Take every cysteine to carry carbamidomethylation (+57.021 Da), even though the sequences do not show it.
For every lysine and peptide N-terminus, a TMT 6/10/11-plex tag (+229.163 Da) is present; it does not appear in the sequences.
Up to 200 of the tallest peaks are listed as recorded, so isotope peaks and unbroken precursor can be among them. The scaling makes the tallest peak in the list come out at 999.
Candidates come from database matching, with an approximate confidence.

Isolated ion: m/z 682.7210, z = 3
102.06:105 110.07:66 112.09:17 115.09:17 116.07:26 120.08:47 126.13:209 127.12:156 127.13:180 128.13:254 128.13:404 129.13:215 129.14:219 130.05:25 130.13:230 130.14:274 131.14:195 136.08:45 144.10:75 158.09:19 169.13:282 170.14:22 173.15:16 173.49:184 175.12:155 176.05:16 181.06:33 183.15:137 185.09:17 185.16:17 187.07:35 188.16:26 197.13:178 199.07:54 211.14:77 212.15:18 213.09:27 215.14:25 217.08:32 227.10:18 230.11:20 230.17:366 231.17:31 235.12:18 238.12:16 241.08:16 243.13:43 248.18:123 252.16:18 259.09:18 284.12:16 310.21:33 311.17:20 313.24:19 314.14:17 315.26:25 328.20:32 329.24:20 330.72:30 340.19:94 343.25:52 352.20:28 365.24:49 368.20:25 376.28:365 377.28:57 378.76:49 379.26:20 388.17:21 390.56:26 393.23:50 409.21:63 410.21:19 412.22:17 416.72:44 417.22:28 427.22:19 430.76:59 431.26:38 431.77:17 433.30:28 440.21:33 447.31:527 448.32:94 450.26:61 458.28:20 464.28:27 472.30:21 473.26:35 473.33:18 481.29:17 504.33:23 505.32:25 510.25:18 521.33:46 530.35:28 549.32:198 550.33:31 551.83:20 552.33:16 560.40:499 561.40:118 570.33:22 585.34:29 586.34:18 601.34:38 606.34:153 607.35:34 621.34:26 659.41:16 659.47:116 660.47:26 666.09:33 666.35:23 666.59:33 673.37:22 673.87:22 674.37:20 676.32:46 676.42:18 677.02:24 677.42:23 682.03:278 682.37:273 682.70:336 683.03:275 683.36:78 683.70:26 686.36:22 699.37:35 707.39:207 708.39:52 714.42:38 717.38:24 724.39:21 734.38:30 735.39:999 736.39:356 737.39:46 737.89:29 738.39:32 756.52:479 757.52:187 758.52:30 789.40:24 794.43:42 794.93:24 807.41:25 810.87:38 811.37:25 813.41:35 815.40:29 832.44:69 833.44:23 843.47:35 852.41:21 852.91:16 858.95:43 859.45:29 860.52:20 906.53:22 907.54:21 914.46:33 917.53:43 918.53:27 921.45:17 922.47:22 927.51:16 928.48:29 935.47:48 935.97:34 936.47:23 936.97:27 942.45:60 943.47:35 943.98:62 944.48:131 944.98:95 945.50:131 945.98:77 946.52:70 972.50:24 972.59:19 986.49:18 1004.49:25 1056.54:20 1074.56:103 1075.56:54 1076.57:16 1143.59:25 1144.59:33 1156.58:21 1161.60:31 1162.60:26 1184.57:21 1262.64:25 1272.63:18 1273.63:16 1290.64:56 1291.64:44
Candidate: YGVGEPLESEPVIAK (99%)
Formula: C88[13C]8H154N18[15N]2O28
Precursor error: -1.9 ppm
Share of listed intensity explained: 64%
Cleavages seen: 13 of 14
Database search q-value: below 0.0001
Neutral mass: 2045.141 Da
Fragment assignments:
102.06	imm(E)
126.13	reporter ion
127.12	reporter ion
127.13	reporter ion
128.13	reporter ion
128.13	reporter ion
129.13	reporter ion
129.14	reporter ion
130.13	reporter ion
130.14	reporter ion
131.14	reporter ion
136.08	imm(Y)
169.13	internal PV-CO
170.14	internal PV-CO 13C
183.15	internal PL-CO
187.07	internal GE
197.13	internal PV
199.07	internal ES-H2O
211.14	internal PL
212.15	internal PL 13C
215.14	internal LE-CO
217.08	internal ES
227.10	internal EP
230.17	intact tag
231.17	intact tag 13C
243.13	internal LE
284.12	internal GEP
310.21	internal PVI
314.14	internal SEP
340.19	internal EPL
365.24	a1
376.28	y1
377.28	y1 13C
378.76	y5^2+
379.26	y5^2+ 13C
393.23	b1
427.22	internal PLES
447.31	y2
448.32	y2 13C
450.26	b2
521.33	a3
549.32	b3
550.33	b3 13C
560.40	y3
561.40	y3 13C
606.34	b4
607.35	b4 13C
659.47	y4
660.47	y4 13C
707.39	a5
708.39	a5 13C
717.38	b5-H2O
735.39	b5
736.39	b5 13C
737.39	b5 13C2
738.39	b5 13C3
756.52	y5
757.52	y5 13C
758.52	y5 13C2
832.44	b6
833.44	b6 13C
927.51	b7-H2O
972.59	y7
1074.56	b8
1075.56	b8 13C
1076.57	b8 13C2
1143.59	b9-H2O
1144.59	b9-H2O 13C
1161.60	b9
1162.60	b9 13C
1262.64	a10
1272.63	b10-H2O
1273.63	b10-H2O 13C
1290.64	b10
1291.64	b10 13C

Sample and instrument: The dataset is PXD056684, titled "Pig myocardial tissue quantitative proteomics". The biological material was derived from Sus scrofa domesticus. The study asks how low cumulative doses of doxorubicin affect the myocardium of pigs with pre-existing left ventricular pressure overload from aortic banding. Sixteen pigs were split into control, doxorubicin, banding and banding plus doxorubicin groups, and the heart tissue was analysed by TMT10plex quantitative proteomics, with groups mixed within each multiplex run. The enzyme used for digestion was trypsin. Instrument: Orbitrap Fusion, HCD.